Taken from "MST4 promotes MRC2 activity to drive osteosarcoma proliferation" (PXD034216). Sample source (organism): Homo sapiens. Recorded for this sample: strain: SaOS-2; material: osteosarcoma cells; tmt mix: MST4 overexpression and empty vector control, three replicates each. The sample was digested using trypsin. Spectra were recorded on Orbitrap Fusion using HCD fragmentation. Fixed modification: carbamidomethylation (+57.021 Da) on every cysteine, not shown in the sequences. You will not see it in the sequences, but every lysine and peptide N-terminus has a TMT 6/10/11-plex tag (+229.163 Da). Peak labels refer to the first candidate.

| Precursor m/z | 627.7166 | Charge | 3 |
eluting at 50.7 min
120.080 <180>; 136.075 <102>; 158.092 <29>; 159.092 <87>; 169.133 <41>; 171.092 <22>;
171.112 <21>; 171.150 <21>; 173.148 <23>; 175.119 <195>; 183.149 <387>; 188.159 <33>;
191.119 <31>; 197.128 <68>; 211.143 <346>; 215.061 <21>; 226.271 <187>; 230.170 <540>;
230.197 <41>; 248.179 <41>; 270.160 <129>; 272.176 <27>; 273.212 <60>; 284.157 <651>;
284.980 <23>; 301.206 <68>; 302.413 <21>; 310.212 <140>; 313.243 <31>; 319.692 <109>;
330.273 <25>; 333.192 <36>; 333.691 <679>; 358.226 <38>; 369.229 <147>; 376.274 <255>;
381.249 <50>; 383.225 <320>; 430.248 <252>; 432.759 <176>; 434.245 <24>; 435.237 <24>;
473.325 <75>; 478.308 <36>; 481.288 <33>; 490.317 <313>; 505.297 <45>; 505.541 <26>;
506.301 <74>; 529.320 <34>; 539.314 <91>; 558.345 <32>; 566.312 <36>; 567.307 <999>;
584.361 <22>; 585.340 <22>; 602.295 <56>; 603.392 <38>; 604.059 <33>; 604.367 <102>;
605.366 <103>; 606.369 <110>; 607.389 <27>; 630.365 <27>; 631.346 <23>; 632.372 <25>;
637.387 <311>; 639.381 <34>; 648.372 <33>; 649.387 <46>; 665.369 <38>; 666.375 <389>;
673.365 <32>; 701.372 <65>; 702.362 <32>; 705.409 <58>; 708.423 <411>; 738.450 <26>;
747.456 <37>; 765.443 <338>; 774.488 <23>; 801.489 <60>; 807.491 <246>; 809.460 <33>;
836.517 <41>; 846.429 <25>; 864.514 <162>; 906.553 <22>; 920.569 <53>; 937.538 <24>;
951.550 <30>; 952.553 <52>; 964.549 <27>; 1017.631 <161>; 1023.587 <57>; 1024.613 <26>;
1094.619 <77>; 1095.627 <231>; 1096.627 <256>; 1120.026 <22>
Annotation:
y1 +K 376.274
y2 +N 490.317
y3 +F 637.387
y4 +A 708.423
y5 +V 807.491
y6 +I 920.569
y7 +P 1017.631
b1 +A 301.206
b2 +E 430.248
b3 +H 567.307
b3²⁺ 284.157
b4 +V 666.375
b4²⁺ 333.691
b5 +V 765.443
b5²⁺ 383.225
b6 +V 864.514
b6²⁺ 432.759
b7²⁺ +P 481.288
a1 273.212
a3 539.314
a6 836.517
internal VP-CO 169.133
internal VA 171.112
internal PI-CO 183.149
internal VP 197.128
internal PI 211.143
internal VPI 310.212
internal PIVA 381.249
imm. F 120.080
whole tag 230.170
Leading candidate: AEHVVVPIVAFNK
Match probability: 0.99
Modified residues: only the fixed ones
Chemical formula: C83[13C]8H147N19[15N]2O21
Intensity explained: 67%
Bonds covered: 12 of 12
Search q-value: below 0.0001
From protein: MORC family CW-type zinc finger protein 3 (MORC3, Q14149)
Observed mass: 1880.128 Da
Order not shown by the fragments: none